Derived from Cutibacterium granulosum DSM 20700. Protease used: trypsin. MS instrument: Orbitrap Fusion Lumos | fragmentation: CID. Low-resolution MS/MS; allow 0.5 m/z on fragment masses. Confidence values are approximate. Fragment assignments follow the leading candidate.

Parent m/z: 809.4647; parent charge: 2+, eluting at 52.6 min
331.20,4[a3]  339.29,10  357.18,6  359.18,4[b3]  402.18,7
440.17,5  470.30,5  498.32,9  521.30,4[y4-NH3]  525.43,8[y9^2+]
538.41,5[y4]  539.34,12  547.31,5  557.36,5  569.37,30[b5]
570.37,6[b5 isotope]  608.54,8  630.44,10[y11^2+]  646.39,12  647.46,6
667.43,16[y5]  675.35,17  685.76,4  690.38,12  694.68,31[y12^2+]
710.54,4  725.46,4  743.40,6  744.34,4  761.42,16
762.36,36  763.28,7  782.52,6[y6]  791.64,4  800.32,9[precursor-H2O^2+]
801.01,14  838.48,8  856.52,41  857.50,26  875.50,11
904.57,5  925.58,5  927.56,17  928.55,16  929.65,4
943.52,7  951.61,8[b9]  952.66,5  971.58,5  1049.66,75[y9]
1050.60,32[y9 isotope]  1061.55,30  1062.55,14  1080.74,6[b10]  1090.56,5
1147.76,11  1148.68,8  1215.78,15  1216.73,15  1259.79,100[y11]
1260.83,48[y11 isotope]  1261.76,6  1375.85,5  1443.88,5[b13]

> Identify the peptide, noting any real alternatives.
1) VMKPIPGLDELLHR - 99%